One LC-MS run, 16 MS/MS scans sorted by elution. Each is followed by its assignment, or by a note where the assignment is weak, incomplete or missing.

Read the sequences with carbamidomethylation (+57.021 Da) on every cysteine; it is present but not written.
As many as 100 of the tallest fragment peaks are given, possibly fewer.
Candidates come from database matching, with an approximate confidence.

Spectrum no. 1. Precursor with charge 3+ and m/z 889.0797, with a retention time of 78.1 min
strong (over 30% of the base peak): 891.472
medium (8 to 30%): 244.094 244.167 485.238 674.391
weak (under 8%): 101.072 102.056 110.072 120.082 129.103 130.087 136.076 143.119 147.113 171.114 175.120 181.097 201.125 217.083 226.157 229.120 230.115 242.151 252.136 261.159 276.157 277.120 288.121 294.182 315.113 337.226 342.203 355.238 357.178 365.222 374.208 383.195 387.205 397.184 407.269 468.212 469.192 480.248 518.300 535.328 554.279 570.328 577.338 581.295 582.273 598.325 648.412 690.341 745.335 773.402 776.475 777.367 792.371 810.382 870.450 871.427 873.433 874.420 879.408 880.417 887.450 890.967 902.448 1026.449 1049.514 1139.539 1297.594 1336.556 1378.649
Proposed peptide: ATHEANSVSEITQSCFEPGNQMVK selected as M+1
Probability correct: 0.90
Runners-up: nothing close
Calculated monoisotopic mass: 2663.1956 Da
Ions assigned: y1 = 147.11, y7 = 773.40, y7(2+) = 387.21, y8 = 902.45, y9 = 1049.51, b8 = 810.38, b10 = 1026.45, b11 = 1139.54, y1-H2O = 129.10, y1-NH3 = 130.09, b8-H2O = 792.37, b8-NH3(2+) = 397.18, b9-H2O = 879.41, imm(Q) = 101.07, imm(E) = 102.06, imm(H) = 110.07, imm(F) = 120.08, b9-H2O M+1 = 880.42

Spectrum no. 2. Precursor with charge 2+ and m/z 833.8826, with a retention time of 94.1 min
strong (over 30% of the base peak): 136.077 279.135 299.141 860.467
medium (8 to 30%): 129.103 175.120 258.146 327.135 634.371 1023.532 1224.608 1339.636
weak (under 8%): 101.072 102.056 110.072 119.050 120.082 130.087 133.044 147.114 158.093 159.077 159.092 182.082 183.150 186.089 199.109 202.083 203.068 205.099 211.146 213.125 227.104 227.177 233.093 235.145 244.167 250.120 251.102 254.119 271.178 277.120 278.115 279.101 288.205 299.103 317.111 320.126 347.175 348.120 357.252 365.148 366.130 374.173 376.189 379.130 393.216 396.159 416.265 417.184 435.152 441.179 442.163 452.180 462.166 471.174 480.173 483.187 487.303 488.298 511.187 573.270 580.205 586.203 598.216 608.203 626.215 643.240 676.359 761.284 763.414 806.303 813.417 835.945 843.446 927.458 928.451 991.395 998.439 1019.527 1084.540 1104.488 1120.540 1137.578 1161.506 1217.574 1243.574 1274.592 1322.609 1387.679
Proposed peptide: YYDSNYPEFAQLR selected as M+1
Probability correct: 0.99
Runners-up: nothing close
Calculated monoisotopic mass: 1664.7471 Da
Ions assigned: y1 = 175.12, y2 = 288.21, y3 = 416.27, y4 = 487.30, y5 = 634.37, y6 = 763.41, y7 = 860.47, y8 = 1023.53, y9 = 1137.58, y10 = 1224.61, y11 = 1339.64, b2 = 327.14, b3 = 442.16, b5 = 643.24, b6 = 806.30, y1-NH3 = 158.09, y2-NH3 = 271.18, y7-NH3 = 843.45, y9-NH3 = 1120.54, y11-NH3 = 1322.61, b4-H2O = 511.19, b5-NH3 = 626.22, a2 = 299.14, internal PE-CO = 199.11, internal SN = 202.08, internal DS = 203.07, internal PE = 227.10, internal NY-CO = 250.12, internal YD-CO = 251.10, internal EF = 277.12, internal NY = 278.12, internal YD = 279.10, internal DSN-H2O = 299.10, internal DSN = 317.11, internal FAQ = 347.18, internal YDS-H2O = 348.12, internal SNY = 365.15, internal YDS = 366.13, internal PEF = 374.17, internal YDSN = 480.17, internal PEFAQ = 573.27, imm(Q) = 101.07, imm(E) = 102.06, imm(F) = 120.08, imm(Y) = 136.08

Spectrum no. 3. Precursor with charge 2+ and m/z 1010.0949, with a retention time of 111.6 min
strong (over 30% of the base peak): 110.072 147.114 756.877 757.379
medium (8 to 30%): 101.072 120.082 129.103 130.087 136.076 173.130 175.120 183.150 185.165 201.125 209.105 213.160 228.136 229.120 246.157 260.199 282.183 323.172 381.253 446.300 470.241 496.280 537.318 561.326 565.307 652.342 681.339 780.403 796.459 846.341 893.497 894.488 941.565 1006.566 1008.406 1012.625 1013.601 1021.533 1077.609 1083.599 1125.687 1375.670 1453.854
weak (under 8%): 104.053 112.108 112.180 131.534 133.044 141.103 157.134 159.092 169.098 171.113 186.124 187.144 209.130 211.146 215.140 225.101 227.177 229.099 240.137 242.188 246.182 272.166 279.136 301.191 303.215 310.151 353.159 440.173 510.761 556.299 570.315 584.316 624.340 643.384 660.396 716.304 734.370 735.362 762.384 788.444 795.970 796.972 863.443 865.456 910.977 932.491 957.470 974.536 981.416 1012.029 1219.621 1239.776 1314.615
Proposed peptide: IVSQHSQLLAPLAVDSVLK selected as M+1
Probability correct: 0.99
Runners-up: nothing close
Calculated monoisotopic mass: 2017.1572 Da
Ions assigned: y1 = 147.11, y2 = 260.20, y4 = 446.30, y5 = 561.33, y6 = 660.40, y9 = 941.57, y11 = 1125.69, y14 = 1453.85, y15(2+) = 795.97, b2 = 213.16, b5 = 565.31, b6 = 652.34, b7 = 780.40, b8 = 893.50, b9 = 1006.57, b10 = 1077.61, y1-H2O = 129.10, y1-NH3 = 130.09, y2-H2O = 242.19, b3-H2O = 282.18, b7-H2O = 762.38, a2 = 185.17, a5 = 537.32, internal SQH = 353.16, internal PLAV = 381.25, internal PLAVD = 496.28, imm(Q) = 101.07, imm(H) = 110.07

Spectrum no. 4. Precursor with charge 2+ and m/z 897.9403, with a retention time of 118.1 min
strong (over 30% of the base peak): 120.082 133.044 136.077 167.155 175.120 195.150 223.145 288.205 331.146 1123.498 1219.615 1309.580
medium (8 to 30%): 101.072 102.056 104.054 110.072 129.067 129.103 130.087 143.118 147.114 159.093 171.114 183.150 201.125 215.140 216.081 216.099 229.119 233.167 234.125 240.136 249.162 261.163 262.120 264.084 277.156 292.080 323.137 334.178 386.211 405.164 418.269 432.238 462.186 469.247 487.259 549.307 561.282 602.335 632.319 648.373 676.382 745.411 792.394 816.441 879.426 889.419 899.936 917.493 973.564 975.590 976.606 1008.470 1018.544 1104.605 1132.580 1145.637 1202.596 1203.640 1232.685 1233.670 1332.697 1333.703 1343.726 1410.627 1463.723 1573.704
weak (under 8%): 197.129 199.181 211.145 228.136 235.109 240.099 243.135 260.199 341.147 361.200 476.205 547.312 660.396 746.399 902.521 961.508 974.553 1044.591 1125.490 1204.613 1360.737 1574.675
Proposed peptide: AVCMLSNTTAIAEAWR selected as M+1
Probability correct: 0.99
Runners-up: nothing close
Calculated monoisotopic mass: 1792.8600 Da
Ions assigned: y1 = 175.12, y2 = 361.20, y3 = 432.24, y4 = 561.28, y5 = 632.32, y7 = 816.44, y8 = 917.49, y9 = 1018.54, y10 = 1132.58, y11 = 1219.62, y12 = 1332.70, b2 = 171.11, b3 = 331.15, b4 = 462.19, y11-NH3 = 1202.60, a2 = 143.12, internal CML = 405.16, imm(E) = 102.06, imm(M) = 104.05, imm(C(cam)) = 133.04, imm(W) = 159.09, y12 M+1 = 1333.70

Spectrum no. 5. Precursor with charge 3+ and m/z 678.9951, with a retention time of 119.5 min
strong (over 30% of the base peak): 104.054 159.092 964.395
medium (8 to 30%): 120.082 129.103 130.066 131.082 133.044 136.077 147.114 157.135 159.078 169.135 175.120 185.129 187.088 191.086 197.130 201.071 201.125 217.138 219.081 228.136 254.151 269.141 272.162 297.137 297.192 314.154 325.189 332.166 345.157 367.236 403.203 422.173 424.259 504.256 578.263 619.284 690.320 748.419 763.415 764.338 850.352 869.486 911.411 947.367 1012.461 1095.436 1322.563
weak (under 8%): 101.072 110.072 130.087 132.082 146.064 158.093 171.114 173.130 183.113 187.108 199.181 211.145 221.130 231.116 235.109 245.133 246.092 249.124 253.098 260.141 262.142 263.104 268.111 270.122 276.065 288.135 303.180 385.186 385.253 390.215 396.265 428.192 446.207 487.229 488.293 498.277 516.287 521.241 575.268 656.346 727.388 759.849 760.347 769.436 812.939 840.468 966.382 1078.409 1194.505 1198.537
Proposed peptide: MSLALPVGAVMNCADNSGAR selected as M+1
Probability correct: 0.99
Runners-up: nothing close
Calculated monoisotopic mass: 2032.9493 Da
Ions assigned: y1 = 175.12, y3 = 303.18, y4 = 390.22, y5 = 504.26, y6 = 619.28, y7 = 690.32, y8 = 850.35, y9 = 964.40, y10 = 1095.44, y11 = 1194.51, y13 = 1322.56, y15(2+) = 759.85, b2 = 219.08, b3 = 332.17, b4 = 403.20, b5 = 516.29, b8 = 769.44, b9 = 840.47, y1-NH3 = 158.09, y5-NH3 = 487.23, y9-NH3 = 947.37, y10-NH3 = 1078.41, b2-H2O = 201.07, b3-H2O = 314.15, b5-H2O = 498.28, a2 = 191.09, a5 = 488.29, internal VGA = 228.14, internal PVG = 254.15, internal SLA = 272.16, internal PVGA = 325.19, internal LPVG = 367.24, internal PVGAV = 424.26, imm(M) = 104.05, imm(C(cam)) = 133.04, y15(2+) M+1 = 760.35

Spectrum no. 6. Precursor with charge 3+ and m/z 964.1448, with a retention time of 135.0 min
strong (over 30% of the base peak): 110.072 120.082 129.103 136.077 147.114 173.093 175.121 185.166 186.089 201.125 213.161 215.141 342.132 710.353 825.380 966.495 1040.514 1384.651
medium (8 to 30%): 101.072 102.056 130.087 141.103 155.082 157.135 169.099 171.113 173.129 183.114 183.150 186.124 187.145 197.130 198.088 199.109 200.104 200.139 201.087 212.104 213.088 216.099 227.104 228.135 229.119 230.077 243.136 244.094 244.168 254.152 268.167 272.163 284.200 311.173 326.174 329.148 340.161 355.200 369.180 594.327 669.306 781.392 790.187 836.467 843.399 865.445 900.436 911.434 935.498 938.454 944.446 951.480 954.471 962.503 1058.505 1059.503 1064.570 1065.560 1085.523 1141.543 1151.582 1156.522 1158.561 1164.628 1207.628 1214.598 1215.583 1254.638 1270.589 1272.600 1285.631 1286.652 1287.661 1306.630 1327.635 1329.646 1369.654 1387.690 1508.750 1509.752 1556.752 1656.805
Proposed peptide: GTITSIAESGSYNVEDTVLEVEFDGKK selected as M+2
Probability correct: 0.90
Runners-up: nothing close
Calculated monoisotopic mass: 2887.3975 Da
Ions assigned: y1 = 147.11, y5 = 594.33, y8 = 951.48, y9 = 1064.57, y13 = 1508.75, y19(2+) = 1058.51, y21(2+) = 1158.56, b3 = 272.16, y1-H2O = 129.10, y1-NH3 = 130.09, b3-H2O = 254.15, b4-H2O = 355.20, a3 = 244.17, imm(E) = 102.06, imm(F) = 120.08, imm(Y) = 136.08, y13 M+1 = 1509.75

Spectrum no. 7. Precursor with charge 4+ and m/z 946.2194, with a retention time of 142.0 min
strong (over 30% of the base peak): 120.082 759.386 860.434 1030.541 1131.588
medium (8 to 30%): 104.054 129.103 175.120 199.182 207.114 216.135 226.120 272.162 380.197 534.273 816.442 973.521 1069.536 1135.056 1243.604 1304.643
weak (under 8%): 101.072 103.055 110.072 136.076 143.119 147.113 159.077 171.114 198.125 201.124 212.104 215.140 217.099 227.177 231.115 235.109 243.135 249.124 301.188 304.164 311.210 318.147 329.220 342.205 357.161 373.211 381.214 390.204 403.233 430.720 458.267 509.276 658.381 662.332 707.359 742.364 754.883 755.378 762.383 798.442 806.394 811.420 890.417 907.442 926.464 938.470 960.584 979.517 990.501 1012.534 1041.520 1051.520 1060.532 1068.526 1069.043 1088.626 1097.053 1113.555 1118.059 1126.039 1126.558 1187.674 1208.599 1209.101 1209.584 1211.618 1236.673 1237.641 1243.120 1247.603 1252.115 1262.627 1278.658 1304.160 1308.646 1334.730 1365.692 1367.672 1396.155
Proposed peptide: SKLESLGTPGTWNHITEQTGMFSFTGLTPQMVER selected as M+1
Probability correct: 0.99
Runners-up: nothing close
Calculated monoisotopic mass: 3779.8287 Da
Ions assigned: y1 = 175.12, y2 = 304.16, y3 = 403.23, y4 = 534.27, y5 = 662.33, y6 = 759.39, y6(2+) = 380.20, y7 = 860.43, y7(2+) = 430.72, y8 = 973.52, y9 = 1030.54, y10 = 1131.59, y11 = 1278.66, y12 = 1365.69, b2 = 216.14, b3 = 329.22, b4 = 458.27, b6 = 658.38, b14(2+) = 754.88, b15(2+) = 811.42, b17(2+) = 926.46, b18(2+) = 990.50, b20(2+) = 1069.54, b21(2+) = 1135.06, b22(2+) = 1208.60, b23(2+) = 1252.12, y6-NH3 = 742.36, y9-H2O = 1012.53, b2-H2O = 198.13, b3-H2O = 311.21, b8-H2O = 798.44, b20-H2O(2+) = 1060.53, b23-NH3(2+) = 1243.60, b26-NH3(2+) = 1396.16, internal LG-CO = 143.12, internal GT = 159.08, internal LG = 171.11, internal SL = 201.12, internal FS-CO = 207.11, internal IT = 215.14, internal FS-H2O = 217.10, internal PQ = 226.12, internal FT-H2O = 231.12, internal FS = 235.11, internal LE = 243.14, internal FT = 249.12, internal LGT = 272.16, internal PQM = 357.16, internal TGLT = 373.21, imm(Q) = 101.07, imm(M) = 104.05, imm(H) = 110.07, imm(F) = 120.08, b22(2+) M+1 = 1209.10

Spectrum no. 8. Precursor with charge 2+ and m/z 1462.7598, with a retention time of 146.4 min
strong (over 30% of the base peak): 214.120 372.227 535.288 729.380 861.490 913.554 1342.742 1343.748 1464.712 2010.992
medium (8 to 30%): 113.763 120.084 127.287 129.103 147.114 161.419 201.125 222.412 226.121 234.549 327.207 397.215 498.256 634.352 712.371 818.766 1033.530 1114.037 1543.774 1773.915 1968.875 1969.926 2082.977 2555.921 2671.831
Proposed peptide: TVESVNVIISTYCDPVLGDVQVYPQK selected as M+1
Probability correct: 0.90
Runners-up: nothing close
Calculated monoisotopic mass: 2922.4685 Da
Ions assigned: y1 = 147.11, y3 = 372.23, y4 = 535.29, y5 = 634.35, y7 = 861.49, y9 = 1033.53, y12 = 1342.74, b2 = 201.13, b7 = 729.38, y1-H2O = 129.10, b5-H2O = 498.26, y12 M+1 = 1343.75

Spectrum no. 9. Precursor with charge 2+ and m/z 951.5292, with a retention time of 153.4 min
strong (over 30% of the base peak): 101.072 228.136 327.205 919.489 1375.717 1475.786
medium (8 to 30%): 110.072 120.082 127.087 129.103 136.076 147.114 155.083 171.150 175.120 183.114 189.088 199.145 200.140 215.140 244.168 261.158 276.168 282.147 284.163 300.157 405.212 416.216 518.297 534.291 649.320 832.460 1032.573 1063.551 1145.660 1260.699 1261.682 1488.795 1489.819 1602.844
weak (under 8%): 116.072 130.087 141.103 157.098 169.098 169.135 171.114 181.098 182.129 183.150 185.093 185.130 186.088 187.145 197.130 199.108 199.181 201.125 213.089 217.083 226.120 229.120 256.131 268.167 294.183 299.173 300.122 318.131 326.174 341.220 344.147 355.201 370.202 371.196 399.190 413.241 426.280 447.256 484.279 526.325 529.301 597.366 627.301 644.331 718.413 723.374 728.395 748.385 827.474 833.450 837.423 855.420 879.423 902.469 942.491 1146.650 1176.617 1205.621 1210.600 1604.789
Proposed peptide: VVQVPTTLLAMVDSSVGGK selected as M+1
Probability correct: 0.99
Runners-up: nothing close
Calculated monoisotopic mass: 1900.0339 Da
Ions assigned: y1 = 147.11, y3 = 261.16, y5 = 447.26, y6 = 534.29, y7 = 649.32, y8 = 748.39, y9 = 879.42, y11 = 1063.55, y15 = 1475.79, b2 = 199.15, b3 = 327.21, y1-H2O = 129.10, y1-NH3 = 130.09, a2 = 171.15, internal PTT-H2O = 282.15, internal PTT = 300.16, internal PTTL = 413.24, internal PTTLL = 526.33, internal PTTLLA = 597.37, imm(Q) = 101.07

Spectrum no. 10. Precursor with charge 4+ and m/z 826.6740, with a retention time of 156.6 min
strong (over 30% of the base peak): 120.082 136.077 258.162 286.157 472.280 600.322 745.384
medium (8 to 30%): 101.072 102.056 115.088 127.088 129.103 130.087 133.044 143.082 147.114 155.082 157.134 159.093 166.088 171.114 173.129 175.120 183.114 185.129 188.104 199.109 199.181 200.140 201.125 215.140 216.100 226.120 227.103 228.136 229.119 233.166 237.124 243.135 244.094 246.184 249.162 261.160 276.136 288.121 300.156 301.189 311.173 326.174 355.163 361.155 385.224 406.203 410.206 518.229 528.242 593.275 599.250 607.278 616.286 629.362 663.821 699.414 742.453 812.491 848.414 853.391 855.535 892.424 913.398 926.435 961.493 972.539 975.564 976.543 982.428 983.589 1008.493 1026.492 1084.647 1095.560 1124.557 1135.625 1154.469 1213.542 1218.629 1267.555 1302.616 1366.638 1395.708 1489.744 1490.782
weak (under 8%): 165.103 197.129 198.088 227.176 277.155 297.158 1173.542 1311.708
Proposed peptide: GPPGTPYEGGLFQVAIDIPQEYPFKPPQMK selected as M+2
Probability correct: 0.75
Runners-up: GPPGTPYEGGLFQ(deam)VAIDIPQEYPFKPPQMK selected as M+1 (prob. 0.10)
Either deamidation, or the instrument picked a heavier isotope.
Ions assigned under the best match: y1 = 147.11, y5 = 600.32, y8 = 972.54, y12 = 1489.74, y12(2+) = 745.38, b2 = 155.08, b5 = 410.21, b10 = 913.40, b11 = 1026.49, y1-H2O = 129.10, y1-NH3 = 130.09, b11-H2O = 1008.49, a2 = 127.09, internal GGL = 228.14, internal EGG = 244.09, internal AID = 300.16, internal DIP = 326.17, internal PQE = 355.16, internal PQEY = 518.23, imm(Q) = 101.07, imm(E) = 102.06, imm(F) = 120.08, imm(Y) = 136.08

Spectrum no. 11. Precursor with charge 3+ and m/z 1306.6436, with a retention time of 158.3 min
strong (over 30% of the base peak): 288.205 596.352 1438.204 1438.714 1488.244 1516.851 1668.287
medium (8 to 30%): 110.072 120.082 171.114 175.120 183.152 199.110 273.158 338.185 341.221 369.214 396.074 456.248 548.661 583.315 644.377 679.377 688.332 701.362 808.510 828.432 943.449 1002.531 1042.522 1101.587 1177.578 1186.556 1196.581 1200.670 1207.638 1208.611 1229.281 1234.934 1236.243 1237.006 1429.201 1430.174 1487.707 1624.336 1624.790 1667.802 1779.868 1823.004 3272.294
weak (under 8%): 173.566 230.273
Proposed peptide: VDPTGLSCIVPMASHVDQ(deam)TEHDLDVVVTEQGLADLR
Probability correct: 0.70
Runners-up: VDPTGLSCIVPMASHVDQTEHDLDVVVTEQGLADLR selected as M+1 (prob. 0.05)
Either deamidation, or the instrument picked a heavier isotope.
Ions assigned under the best match: y1 = 175.12, y2 = 288.21, y6 = 644.38, y9 = 1002.53, y10 = 1101.59, y11 = 1200.67, y26(2+) = 1438.71, y27(2+) = 1488.24, y29(2+) = 1624.79, y30(2+) = 1668.29, b6 = 583.32, b9 = 943.45, b10 = 1042.52, b17 = 1779.87, y4-H2O = 456.25, y26-NH3(2+) = 1430.17, internal GL = 171.11, internal PT = 199.11, internal PTGL = 369.21, imm(H) = 110.07

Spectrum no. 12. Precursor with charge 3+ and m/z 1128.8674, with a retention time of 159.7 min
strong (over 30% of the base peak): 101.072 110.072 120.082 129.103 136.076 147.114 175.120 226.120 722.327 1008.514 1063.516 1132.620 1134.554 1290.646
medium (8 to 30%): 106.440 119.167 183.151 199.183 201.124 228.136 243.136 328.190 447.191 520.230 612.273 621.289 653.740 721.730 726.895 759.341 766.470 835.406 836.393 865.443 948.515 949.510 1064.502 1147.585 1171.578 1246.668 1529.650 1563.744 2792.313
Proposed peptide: FSETFFPQSQADTFTAESAGVADLITTCAGGR selected as M+2
Probability correct: 0.90
Runners-up: nothing close
Calculated monoisotopic mass: 3381.5460 Da
Ions assigned: y1 = 175.12, y5 = 520.23, y6 = 621.29, y7 = 722.33, y8 = 835.41, y10 = 1063.52, y11 = 1134.55, y13 = 1290.65, b5 = 612.27, b6 = 759.34, b4-H2O = 447.19, internal AGV = 228.14, imm(Q) = 101.07, imm(F) = 120.08

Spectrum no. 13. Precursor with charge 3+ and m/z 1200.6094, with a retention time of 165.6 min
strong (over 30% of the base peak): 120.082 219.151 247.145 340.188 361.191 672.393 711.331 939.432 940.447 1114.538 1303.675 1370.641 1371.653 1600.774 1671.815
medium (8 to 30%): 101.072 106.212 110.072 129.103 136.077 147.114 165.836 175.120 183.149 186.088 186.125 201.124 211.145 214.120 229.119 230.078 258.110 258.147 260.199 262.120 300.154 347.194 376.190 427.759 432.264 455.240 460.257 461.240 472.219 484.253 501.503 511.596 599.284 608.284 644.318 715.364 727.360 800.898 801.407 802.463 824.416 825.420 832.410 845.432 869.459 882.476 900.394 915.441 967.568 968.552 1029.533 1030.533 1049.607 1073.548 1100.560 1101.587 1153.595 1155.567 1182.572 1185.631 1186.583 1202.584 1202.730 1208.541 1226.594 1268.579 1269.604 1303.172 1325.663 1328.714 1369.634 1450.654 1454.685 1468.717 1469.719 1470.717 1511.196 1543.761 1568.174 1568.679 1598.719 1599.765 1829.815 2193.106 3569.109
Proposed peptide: LDAGMRPGSTQPLEFLDVAGGTGDIAFGLLDHAEK selected as M+1
Probability correct: 0.90
Runners-up: nothing close
Calculated monoisotopic mass: 3597.7773 Da
Ions assigned: y1 = 147.11, y3 = 347.19, y4 = 484.25, y5 = 599.28, y8 = 882.48, y9 = 1029.53, y10 = 1100.56, y15 = 1543.76, y17 = 1671.82, y21(2+) = 1073.55, b2 = 229.12, b3 = 300.15, b6 = 644.32, b11 = 1114.54, b14(2+) = 727.36, b15 = 1600.77, b15(2+) = 800.90, y1-H2O = 129.10, y2-H2O = 258.15, y14-H2O = 1468.72, y14-NH3 = 1469.72, a2 = 201.12, internal AGG = 186.09, internal PLE = 340.19, internal FLD = 376.19, internal PLEFLD = 715.36, imm(Q) = 101.07, imm(H) = 110.07, imm(F) = 120.08, b15(2+) M+1 = 801.41, y9 M+1 = 1030.53, y14-NH3 M+1 = 1470.72

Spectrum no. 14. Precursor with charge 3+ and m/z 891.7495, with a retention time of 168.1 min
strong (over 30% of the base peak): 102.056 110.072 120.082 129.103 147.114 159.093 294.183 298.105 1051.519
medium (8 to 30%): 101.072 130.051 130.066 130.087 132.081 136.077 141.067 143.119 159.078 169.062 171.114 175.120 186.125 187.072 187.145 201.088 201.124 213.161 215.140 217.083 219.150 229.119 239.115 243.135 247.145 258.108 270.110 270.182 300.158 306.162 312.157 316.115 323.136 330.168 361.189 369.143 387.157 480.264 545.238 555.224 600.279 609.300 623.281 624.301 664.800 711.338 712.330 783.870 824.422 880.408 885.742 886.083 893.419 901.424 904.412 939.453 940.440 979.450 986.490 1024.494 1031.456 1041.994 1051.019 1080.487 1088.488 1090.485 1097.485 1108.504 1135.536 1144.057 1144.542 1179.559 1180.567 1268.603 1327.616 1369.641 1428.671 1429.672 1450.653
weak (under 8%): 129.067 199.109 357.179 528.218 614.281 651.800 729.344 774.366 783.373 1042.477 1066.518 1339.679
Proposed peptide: no confident match

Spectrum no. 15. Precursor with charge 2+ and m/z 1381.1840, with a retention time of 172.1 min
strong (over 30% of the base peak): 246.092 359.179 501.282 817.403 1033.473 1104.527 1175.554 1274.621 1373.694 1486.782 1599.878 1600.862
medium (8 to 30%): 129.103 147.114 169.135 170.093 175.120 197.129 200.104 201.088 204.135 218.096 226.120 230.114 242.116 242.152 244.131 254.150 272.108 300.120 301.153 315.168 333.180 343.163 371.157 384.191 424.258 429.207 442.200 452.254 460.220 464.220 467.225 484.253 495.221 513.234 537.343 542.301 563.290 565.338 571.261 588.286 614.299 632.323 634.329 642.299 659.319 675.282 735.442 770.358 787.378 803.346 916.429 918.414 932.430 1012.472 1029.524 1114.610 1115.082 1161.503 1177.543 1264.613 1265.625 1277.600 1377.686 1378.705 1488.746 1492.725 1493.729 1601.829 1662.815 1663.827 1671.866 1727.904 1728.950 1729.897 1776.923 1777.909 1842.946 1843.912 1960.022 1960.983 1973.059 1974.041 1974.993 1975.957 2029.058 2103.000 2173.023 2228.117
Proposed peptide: NMITGAAQMDGAIIVVAATDGQMPQTR selected as M+1
Probability correct: 0.99
Runners-up: nothing close
Calculated monoisotopic mass: 2759.3405 Da
Ions assigned: y1 = 175.12, y4 = 501.28, y5 = 632.32, y7 = 817.40, y8 = 932.43, y9 = 1033.47, y10 = 1104.53, y11 = 1175.55, y12 = 1274.62, y13 = 1373.69, y14 = 1486.78, y15 = 1599.88, y18 = 1842.95, b2 = 246.09, b3 = 359.18, b4 = 460.22, b6 = 588.29, b7 = 659.32, b8 = 787.38, b9 = 918.41, b12 = 1161.50, b18 = 1727.90, y4-NH3 = 484.25, y5-H2O = 614.30, b6-NH3 = 571.26, b7-NH3 = 642.30, b8-NH3 = 770.36, a2 = 218.10, internal AQ = 200.10, internal PQ = 226.12, internal QT = 230.11, internal GAI = 242.15, internal AAT = 244.13, internal TGAA = 301.15

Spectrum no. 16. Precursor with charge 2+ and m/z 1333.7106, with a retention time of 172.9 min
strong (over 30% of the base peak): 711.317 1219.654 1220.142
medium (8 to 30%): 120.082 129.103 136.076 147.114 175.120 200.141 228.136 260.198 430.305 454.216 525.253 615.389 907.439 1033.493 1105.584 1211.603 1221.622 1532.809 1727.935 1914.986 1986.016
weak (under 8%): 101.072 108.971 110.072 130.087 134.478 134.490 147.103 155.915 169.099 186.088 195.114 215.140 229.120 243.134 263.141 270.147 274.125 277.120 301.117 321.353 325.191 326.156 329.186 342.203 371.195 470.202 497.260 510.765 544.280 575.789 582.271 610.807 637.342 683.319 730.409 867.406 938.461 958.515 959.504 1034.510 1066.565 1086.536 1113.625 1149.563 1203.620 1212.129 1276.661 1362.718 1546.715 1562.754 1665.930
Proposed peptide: NIPPMQAGEPVLEAIFEVDANGILK selected as M+1
Probability correct: 0.90
Runners-up: nothing close
Calculated monoisotopic mass: 2664.3833 Da
Ions assigned: y1 = 147.11, y2 = 260.20, y4 = 430.31, y6 = 615.39, y7 = 730.41, y9 = 958.52, y10 = 1105.58, y16 = 1727.94, y23(2+) = 1219.65, b2 = 228.14, b3 = 325.19, b9 = 938.46, y1-H2O = 129.10, y1-NH3 = 130.09, a2 = 200.14, internal DAN = 301.12, internal PPM = 326.16, internal VLE = 342.20, internal PPMQ = 454.22, internal PPMQA = 525.25, internal PPMQAG = 582.27, imm(Q) = 101.07, imm(F) = 120.08

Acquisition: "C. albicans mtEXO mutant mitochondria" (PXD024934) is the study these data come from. The sample was taken from Candida albicans. Isolated mitochondria; filter-aided sample preparation with trypsin digestion on 30 kDa spin filters; LC-MS/MS on an LTQ Orbitrap Elite. Recorded for this sample: material: isolated mitochondria; extract: FASP trypsin digest. Protease: trypsin. Instrument and fragmentation method: LTQ Orbitrap Elite, HCD.